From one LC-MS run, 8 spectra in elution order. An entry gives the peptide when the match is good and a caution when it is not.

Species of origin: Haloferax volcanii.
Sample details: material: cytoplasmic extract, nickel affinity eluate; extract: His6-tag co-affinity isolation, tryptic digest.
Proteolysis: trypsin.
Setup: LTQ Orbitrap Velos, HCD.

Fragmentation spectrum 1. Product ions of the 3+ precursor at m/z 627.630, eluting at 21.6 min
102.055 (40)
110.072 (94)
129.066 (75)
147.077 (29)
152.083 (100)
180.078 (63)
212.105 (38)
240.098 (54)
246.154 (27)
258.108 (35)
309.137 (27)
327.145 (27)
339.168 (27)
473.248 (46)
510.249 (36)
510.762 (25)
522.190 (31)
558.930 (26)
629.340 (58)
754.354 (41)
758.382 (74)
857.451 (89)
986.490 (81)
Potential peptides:
1. EQVQGESHEVEGVSPNR: strong
Fragment assignments:
102.055 (40) "a1"
110.072 (94) "immonium H"
129.066 (75) "n/a"
147.077 (29) "n/a"
152.083 (100) "n/a"
180.078 (63) "n/a"
212.105 (38) "int. PN"
240.098 (54) "b2-H2O"
246.154 (27) "n/a"
258.108 (35) "b2"
309.137 (27) "n/a"
327.145 (27) "n/a"
339.168 (27) "b3-H2O"
473.248 (46) "y4"
510.249 (36) "n/a"
510.762 (25) "n/a"
522.190 (31) "n/a"
558.930 (26) "n/a"
629.340 (58) "y6"
754.354 (41) "n/a"
758.382 (74) "y7"
857.451 (89) "y8"
986.490 (81) "y9"

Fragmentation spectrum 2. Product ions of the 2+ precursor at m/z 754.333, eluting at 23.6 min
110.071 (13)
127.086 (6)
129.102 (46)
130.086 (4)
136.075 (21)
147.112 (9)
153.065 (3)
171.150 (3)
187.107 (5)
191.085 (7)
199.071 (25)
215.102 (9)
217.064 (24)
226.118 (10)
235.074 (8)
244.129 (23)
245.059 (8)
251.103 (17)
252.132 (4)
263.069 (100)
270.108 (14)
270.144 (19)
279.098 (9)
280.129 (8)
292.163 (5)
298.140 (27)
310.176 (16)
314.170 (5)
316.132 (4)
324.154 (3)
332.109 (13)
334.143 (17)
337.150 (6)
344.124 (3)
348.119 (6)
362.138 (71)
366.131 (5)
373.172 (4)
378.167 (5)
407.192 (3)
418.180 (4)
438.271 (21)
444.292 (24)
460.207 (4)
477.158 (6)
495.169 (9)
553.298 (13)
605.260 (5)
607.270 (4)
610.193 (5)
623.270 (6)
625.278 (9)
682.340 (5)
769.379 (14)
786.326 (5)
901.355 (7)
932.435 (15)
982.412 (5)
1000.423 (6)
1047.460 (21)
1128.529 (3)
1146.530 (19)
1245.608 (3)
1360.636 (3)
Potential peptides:
1. M(+15.99)DVVDYSEDKYK: very strong
Fragment assignments:
110.071 (13) "n/a"
127.086 (6) "n/a"
129.102 (46) "y1-H2O"
130.086 (4) "y1-NH3"
136.075 (21) "immonium Y"
147.112 (9) "y1"
153.065 (3) "n/a"
171.150 (3) "n/a"
187.107 (5) "int. DV-CO"
191.085 (7) "n/a"
199.071 (25) "b2-CH4SO"
215.102 (9) "int. DV"
217.064 (24) "n/a"
226.118 (10) "n/a"
235.074 (8) "a2"
244.129 (23) "int. DK"
245.059 (8) "b2-H2O"
251.103 (17) "int. YS"
252.132 (4) "n/a"
263.069 (100) "b2"
270.108 (14) "n/a"
270.144 (19) "n/a"
279.098 (9) "int. DY"
280.129 (8) "n/a"
292.163 (5) "y2-H2O"
298.140 (27) "b3-CH4SO"
310.176 (16) "y2"
314.170 (5) "int. DVV"
316.132 (4) "n/a"
324.154 (3) "n/a"
332.109 (13) "int. SED"
334.143 (17) "a3"
337.150 (6) "n/a"
344.124 (3) "b3-H2O"
348.119 (6) "int. DYS-H2O"
362.138 (71) "b3"
366.131 (5) "int. DYS"
373.172 (4) "int. EDK"
378.167 (5) "int. VDY"
407.192 (3) "int. DKY"
418.180 (4) "n/a"
438.271 (21) "y3"
444.292 (24) "n/a"
460.207 (4) "int. SEDK"
477.158 (6) "n/a"
495.169 (9) "int. DYSE"
553.298 (13) "y4"
605.260 (5) "n/a"
607.270 (4) "n/a"
610.193 (5) "n/a"
623.270 (6) "n/a"
625.278 (9) "n/a"
682.340 (5) "y5"
769.379 (14) "y6"
786.326 (5) "n/a"
901.355 (7) "n/a"
932.435 (15) "y7"
982.412 (5) "n/a"
1000.423 (6) "n/a"
1047.460 (21) "y8"
1128.529 (3) "y9-H2O"
1146.530 (19) "y9"
1245.608 (3) "y10"
1360.636 (3) "y11"

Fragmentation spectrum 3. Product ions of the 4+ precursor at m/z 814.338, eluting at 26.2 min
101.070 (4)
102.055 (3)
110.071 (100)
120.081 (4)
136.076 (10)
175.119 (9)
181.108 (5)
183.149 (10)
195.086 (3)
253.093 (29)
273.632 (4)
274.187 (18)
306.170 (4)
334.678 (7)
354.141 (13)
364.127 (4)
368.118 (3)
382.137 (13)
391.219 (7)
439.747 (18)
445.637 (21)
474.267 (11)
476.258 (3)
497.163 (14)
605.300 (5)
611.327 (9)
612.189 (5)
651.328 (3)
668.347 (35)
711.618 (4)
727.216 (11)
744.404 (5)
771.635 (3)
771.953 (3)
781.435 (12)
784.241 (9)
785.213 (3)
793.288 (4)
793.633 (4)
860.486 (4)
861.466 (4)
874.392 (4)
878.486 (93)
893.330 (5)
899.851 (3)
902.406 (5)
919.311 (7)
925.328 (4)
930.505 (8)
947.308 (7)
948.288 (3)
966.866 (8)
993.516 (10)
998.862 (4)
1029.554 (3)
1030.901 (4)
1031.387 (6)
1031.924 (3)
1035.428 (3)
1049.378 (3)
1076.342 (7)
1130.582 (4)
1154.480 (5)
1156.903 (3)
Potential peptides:
1. (+42.01)-SDHDDDGYEM(+15.99)PDREEFQHDPLGHAEVR: very strong
Fragment assignments:
101.070 (4) "immonium Q"
102.055 (3) "a1"
110.071 (100) "immonium H"
120.081 (4) "immonium F"
136.076 (10) "immonium Y"
175.119 (9) "y1"
181.108 (5) "n/a"
183.149 (10) "n/a"
195.086 (3) "int. GH"
253.093 (29) "int. DH"
273.632 (4) "n/a"
274.187 (18) "y2"
306.170 (4) "y5 2+"
334.678 (7) "y6 2+"
354.141 (13) "a3"
364.127 (4) "b3-H2O"
368.118 (3) "int. DHD"
382.137 (13) "b3"
391.219 (7) "y7 2+"
439.747 (18) "y8 2+"
445.637 (21) "n/a"
474.267 (11) "y4"
476.258 (3) "n/a"
497.163 (14) "b4"
605.300 (5) "n/a"
611.327 (9) "y5"
612.189 (5) "b5"
651.328 (3) "y6-NH3"
668.347 (35) "y6"
711.618 (4) "n/a"
727.216 (11) "b6"
744.404 (5) "n/a"
771.635 (3) "n/a"
771.953 (3) "n/a"
781.435 (12) "y7"
784.241 (9) "b7"
785.213 (3) "n/a"
793.288 (4) "n/a"
793.633 (4) "n/a"
860.486 (4) "y8-H2O"
861.466 (4) "y8-NH3"
874.392 (4) "n/a"
878.486 (93) "y8"
893.330 (5) "n/a"
899.851 (3) "n/a"
902.406 (5) "n/a"
919.311 (7) "a8"
925.328 (4) "b15 2+"
930.505 (8) "n/a"
947.308 (7) "b8"
948.288 (3) "n/a"
966.866 (8) "n/a"
993.516 (10) "y9"
998.862 (4) "b16 2+"
1029.554 (3) "n/a"
1030.901 (4) "n/a"
1031.387 (6) "n/a"
1031.924 (3) "n/a"
1035.428 (3) "n/a"
1049.378 (3) "n/a"
1076.342 (7) "b9"
1130.582 (4) "y10"
1154.480 (5) "n/a"
1156.903 (3) "n/a"

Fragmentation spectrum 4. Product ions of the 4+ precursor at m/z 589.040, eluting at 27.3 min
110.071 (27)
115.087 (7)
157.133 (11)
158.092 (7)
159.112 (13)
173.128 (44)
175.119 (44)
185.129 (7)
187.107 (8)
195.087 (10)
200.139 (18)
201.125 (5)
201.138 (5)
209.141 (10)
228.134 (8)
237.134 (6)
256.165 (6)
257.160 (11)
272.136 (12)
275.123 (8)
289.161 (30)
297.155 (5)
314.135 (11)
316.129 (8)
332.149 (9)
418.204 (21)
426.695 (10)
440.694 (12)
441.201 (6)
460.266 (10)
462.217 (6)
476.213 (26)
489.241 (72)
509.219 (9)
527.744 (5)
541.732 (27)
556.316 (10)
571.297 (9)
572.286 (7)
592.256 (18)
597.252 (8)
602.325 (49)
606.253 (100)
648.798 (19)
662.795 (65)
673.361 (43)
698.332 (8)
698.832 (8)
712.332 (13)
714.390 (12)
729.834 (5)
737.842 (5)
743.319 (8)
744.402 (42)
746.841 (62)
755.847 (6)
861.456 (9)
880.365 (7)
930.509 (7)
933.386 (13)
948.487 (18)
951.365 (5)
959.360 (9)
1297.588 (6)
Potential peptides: none found

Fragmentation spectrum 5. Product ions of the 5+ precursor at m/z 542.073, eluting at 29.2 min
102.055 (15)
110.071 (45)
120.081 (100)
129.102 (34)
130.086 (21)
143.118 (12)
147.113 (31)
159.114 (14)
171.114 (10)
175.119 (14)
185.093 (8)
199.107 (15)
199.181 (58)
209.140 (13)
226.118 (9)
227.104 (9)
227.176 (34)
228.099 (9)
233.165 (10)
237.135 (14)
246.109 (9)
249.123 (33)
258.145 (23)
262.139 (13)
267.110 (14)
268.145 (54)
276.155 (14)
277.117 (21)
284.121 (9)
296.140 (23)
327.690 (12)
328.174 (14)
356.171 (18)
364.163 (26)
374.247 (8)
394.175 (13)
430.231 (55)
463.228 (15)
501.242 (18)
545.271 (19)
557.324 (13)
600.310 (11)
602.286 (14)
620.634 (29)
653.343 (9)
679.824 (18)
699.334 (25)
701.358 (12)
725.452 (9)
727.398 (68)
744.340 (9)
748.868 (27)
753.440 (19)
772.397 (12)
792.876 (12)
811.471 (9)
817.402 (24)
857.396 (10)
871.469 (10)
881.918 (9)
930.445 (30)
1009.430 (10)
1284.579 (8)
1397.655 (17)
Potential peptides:
1. LLFETGSVPEHVIEQHREEAEEK: very strong
Fragment assignments:
102.055 (15) "immonium E"
110.071 (45) "immonium H"
120.081 (100) "immonium F"
129.102 (34) "y1-H2O"
130.086 (21) "y1-NH3"
143.118 (12) "n/a"
147.113 (31) "y1"
159.114 (14) "n/a"
171.114 (10) "n/a"
175.119 (14) "n/a"
185.093 (8) "n/a"
199.107 (15) "int. PE-CO"
199.181 (58) "a2"
209.140 (13) "int. HV-CO"
226.118 (9) "n/a"
227.104 (9) "int. PE"
227.176 (34) "b2"
228.099 (9) "int. TGS-H2O"
233.165 (10) "n/a"
237.135 (14) "int. HV"
246.109 (9) "int. TGS"
249.123 (33) "int. FE-CO"
258.145 (23) "y2-H2O"
262.139 (13) "n/a"
267.110 (14) "int. EH"
268.145 (54) "n/a"
276.155 (14) "y2"
277.117 (21) "int. FE"
284.121 (9) "n/a"
296.140 (23) "n/a"
327.690 (12) "n/a"
328.174 (14) "n/a"
356.171 (18) "n/a"
364.163 (26) "int. PEH"
374.247 (8) "b3"
394.175 (13) "n/a"
430.231 (55) "n/a"
463.228 (15) "int. VPEH"
501.242 (18) "n/a"
545.271 (19) "y13 3+"
557.324 (13) "n/a"
600.310 (11) "n/a"
602.286 (14) "n/a"
620.634 (29) "y15 3+"
653.343 (9) "n/a"
679.824 (18) "n/a"
699.334 (25) "y11 2+"
701.358 (12) "b18 3+"
725.452 (9) "n/a"
727.398 (68) "n/a"
744.340 (9) "n/a"
748.868 (27) "y12 2+"
753.440 (19) "n/a"
772.397 (12) "n/a"
792.876 (12) "n/a"
811.471 (9) "n/a"
817.402 (24) "y13 2+"
857.396 (10) "n/a"
871.469 (10) "n/a"
881.918 (9) "y14 2+"
930.445 (30) "y15 2+"
1009.430 (10) "n/a"
1284.579 (8) "y10"
1397.655 (17) "y11"

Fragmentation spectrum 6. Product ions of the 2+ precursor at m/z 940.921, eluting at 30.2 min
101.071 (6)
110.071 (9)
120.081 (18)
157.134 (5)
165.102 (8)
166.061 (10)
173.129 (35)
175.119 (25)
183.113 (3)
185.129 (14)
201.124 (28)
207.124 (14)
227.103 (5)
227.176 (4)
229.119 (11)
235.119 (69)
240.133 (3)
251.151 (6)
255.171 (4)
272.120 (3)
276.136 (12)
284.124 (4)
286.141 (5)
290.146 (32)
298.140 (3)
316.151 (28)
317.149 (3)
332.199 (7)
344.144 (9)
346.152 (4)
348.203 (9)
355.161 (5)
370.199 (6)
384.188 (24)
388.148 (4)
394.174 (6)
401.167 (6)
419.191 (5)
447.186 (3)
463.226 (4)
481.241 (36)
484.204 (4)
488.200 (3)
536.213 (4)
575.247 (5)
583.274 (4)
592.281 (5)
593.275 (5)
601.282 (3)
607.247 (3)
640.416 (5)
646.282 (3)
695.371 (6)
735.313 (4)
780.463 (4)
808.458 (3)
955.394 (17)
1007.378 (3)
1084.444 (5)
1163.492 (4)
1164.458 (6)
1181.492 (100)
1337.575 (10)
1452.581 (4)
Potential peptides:
1. TVDLDGVPEGYQAMDDR: very strong
Fragment assignments:
101.071 (6) "immonium Q"
110.071 (9) "n/a"
120.081 (18) "n/a"
157.134 (5) "n/a"
165.102 (8) "n/a"
166.061 (10) "n/a"
173.129 (35) "a2"
175.119 (25) "y1"
183.113 (3) "b2-H2O"
185.129 (14) "n/a"
201.124 (28) "b2"
207.124 (14) "n/a"
227.103 (5) "int. PE"
227.176 (4) "n/a"
229.119 (11) "int. DL"
235.119 (69) "n/a"
240.133 (3) "n/a"
251.151 (6) "n/a"
255.171 (4) "n/a"
272.120 (3) "n/a"
276.136 (12) "n/a"
284.124 (4) "int. PEG"
286.141 (5) "int. LDG"
290.146 (32) "y2"
298.140 (3) "b3-H2O"
316.151 (28) "b3"
317.149 (3) "n/a"
332.199 (7) "n/a"
344.144 (9) "int. DLD"
346.152 (4) "n/a"
348.203 (9) "n/a"
355.161 (5) "n/a"
370.199 (6) "n/a"
384.188 (24) "n/a"
388.148 (4) "y3-NH3"
394.174 (6) "n/a"
401.167 (6) "int. DLDG"
419.191 (5) "n/a"
447.186 (3) "int. PEGY"
463.226 (4) "n/a"
481.241 (36) "n/a"
484.204 (4) "n/a"
488.200 (3) "n/a"
536.213 (4) "y4"
575.247 (5) "int. PEGYQ"
583.274 (4) "b6-H2O"
592.281 (5) "n/a"
593.275 (5) "n/a"
601.282 (3) "b6"
607.247 (3) "y5"
640.416 (5) "n/a"
646.282 (3) "int. PEGYQA"
695.371 (6) "n/a"
735.313 (4) "y6"
780.463 (4) "n/a"
808.458 (3) "n/a"
955.394 (17) "y8"
1007.378 (3) "n/a"
1084.444 (5) "y9"
1163.492 (4) "y10-H2O"
1164.458 (6) "y10-NH3"
1181.492 (100) "y10"
1337.575 (10) "y12"
1452.581 (4) "n/a"

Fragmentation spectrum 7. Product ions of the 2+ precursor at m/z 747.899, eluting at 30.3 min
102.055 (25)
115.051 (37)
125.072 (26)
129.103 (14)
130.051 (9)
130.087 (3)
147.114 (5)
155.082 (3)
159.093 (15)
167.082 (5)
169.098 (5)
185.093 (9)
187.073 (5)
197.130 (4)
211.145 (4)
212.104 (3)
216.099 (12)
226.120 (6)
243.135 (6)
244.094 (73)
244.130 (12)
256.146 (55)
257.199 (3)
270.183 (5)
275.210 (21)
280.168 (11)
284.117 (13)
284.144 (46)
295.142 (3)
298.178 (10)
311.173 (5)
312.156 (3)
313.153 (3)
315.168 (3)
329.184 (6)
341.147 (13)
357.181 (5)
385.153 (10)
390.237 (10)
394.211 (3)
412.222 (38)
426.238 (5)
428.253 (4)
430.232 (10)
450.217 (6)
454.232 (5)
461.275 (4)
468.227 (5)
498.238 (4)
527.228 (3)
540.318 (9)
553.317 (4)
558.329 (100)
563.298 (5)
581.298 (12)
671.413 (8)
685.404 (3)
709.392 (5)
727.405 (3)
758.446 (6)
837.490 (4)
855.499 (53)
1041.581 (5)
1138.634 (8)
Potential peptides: none found

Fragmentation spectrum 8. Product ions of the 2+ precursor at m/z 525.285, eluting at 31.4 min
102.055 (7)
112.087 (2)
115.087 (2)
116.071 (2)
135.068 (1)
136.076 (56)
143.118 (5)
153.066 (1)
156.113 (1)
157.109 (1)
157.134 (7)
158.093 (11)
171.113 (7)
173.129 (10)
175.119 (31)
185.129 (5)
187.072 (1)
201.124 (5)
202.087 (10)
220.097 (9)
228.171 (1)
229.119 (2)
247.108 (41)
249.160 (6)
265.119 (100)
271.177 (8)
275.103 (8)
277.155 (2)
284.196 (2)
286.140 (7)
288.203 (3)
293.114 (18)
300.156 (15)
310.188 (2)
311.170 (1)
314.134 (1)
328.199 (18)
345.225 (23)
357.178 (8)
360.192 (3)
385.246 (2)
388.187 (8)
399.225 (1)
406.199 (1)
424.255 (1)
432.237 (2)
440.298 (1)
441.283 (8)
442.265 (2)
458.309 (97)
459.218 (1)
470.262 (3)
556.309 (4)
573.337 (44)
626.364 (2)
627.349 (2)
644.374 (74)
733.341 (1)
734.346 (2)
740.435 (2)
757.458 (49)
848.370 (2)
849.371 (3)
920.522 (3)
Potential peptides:
1. EYLADIGLR: very strong
Fragment assignments:
102.055 (7) "a1"
112.087 (2) "immonium R-NH3"
115.087 (2) "n/a"
116.071 (2) "n/a"
135.068 (1) "n/a"
136.076 (56) "immonium Y"
143.118 (5) "int. IG-CO"
153.066 (1) "n/a"
156.113 (1) "n/a"
157.109 (1) "y1-H2O"
157.134 (7) "int. LA-CO"
158.093 (11) "y1-NH3"
171.113 (7) "int. IG"
173.129 (10) "n/a"
175.119 (31) "y1"
185.129 (5) "int. LA"
187.072 (1) "int. AD"
201.124 (5) "int. DI-CO"
202.087 (10) "n/a"
220.097 (9) "n/a"
228.171 (1) "n/a"
229.119 (2) "int. DI"
247.108 (41) "n/a"
249.160 (6) "int. YL-CO"
265.119 (100) "a2"
271.177 (8) "y2-NH3"
275.103 (8) "b2-H2O"
277.155 (2) "int. YL"
284.196 (2) "int. IGL"
286.140 (7) "int. DIG"
288.203 (3) "y2"
293.114 (18) "b2"
300.156 (15) "int. LAD"
310.188 (2) "n/a"
311.170 (1) "n/a"
314.134 (1) "n/a"
328.199 (18) "y3-NH3"
345.225 (23) "y3"
357.178 (8) "int. ADIG"
360.192 (3) "n/a"
385.246 (2) "n/a"
388.187 (8) "b3-H2O"
399.225 (1) "int. DIGL"
406.199 (1) "b3"
424.255 (1) "n/a"
432.237 (2) "n/a"
440.298 (1) "y4-H2O"
441.283 (8) "y4-NH3"
442.265 (2) "n/a"
458.309 (97) "y4"
459.218 (1) "n/a"
470.262 (3) "n/a"
556.309 (4) "y5-NH3"
573.337 (44) "y5"
626.364 (2) "y6-H2O"
627.349 (2) "y6-NH3"
644.374 (74) "y6"
733.341 (1) "n/a"
734.346 (2) "n/a"
740.435 (2) "y7-NH3"
757.458 (49) "y7"
848.370 (2) "n/a"
849.371 (3) "n/a"
920.522 (3) "y8"